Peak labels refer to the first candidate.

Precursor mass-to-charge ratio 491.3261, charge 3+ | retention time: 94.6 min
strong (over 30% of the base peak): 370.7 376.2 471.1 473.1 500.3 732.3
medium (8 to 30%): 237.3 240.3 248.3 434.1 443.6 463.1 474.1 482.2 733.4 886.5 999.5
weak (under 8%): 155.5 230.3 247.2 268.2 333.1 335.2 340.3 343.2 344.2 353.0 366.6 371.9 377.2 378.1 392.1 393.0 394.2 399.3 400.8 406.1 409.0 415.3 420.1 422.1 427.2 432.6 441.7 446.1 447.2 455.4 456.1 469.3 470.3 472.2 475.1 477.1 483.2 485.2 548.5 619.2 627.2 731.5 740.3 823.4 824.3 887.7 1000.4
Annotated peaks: y1 at 376.2 | y2 at 473.1 | y2^2+ at 237.3 | y5 at 740.3 | y5^2+ at 370.7 | y6^2+ at 427.2 | b1 at 343.2 | b3 at 619.2 | b4 at 732.3 | b4^2+ at 366.6 | b5^2+ at 415.3 | b6 at 886.5 | b6^2+ at 443.6 | b7 at 999.5 | b7^2+ at 500.3 | b5-H2O^2+ at 406.1 | precursor-H2O^3+ at 485.2 | y1 isotope at 377.2 | y2 isotope at 474.1 | b4 isotope at 733.4 | b6 isotope at 887.7 | b7 isotope at 1000.4
ID: [TMT6plex]-LYIIPGIPK[TMT6plex] - 0.99
Mods: a TMT 6/10/11-plex tag on the N-terminus and a TMT 6/10/11-plex tag on K9; Precursor error: -1.0 ppm; Bonds covered: 7 of 8; Order not shown by the fragments: Y2-I3

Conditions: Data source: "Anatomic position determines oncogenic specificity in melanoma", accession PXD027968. organism=Homo sapiens. Recorded for this sample: strain: WM3918; material: melanoma cells; genotype: CRKL overexpression; extract: anti-V5 immunoprecipitation; multiplexed groups: V5-tagged CRKL bait (6 replicates) and untagged CRKL control (5 replicates). The peptides come from proteins digested with trypsin. The peptide ions were fragmented by CID; the mass spectrometer was Orbitrap Fusion Lumos. Fragment m/z values are accurate only to about 0.5.